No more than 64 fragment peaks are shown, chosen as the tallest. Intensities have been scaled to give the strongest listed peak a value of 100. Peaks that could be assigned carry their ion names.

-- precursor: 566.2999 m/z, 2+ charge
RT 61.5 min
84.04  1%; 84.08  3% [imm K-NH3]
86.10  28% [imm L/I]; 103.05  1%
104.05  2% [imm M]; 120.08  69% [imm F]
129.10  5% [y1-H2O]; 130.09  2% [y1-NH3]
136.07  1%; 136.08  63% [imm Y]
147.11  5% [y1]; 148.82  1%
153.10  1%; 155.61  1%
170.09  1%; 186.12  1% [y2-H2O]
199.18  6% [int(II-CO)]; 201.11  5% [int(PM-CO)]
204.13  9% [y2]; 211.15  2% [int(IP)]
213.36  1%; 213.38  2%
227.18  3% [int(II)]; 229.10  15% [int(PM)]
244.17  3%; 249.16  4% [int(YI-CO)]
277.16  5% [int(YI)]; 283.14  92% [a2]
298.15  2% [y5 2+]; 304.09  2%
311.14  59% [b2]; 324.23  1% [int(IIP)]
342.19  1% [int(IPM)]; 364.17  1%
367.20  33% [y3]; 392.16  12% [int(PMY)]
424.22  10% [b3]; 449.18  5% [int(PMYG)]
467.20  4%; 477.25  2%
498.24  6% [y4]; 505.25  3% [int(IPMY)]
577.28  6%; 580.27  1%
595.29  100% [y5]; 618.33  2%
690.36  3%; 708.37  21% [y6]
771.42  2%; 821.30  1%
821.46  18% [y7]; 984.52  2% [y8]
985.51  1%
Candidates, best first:
#1 FYIIPMYGK | almost certain, 99%
Mods: none; Calculated monoisotopic mass: 1130.5834 Da; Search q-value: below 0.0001; Source protein: Na(+)-translocating NADH-quinone reductase subunit C (nqrC, A0A1H4JD58)

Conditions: The sample material stems from Maribacter sp. MAR_2009_72. Cleavage enzyme: trypsin. The spectra come from Q Exactive HF, and fragmentation was by HCD.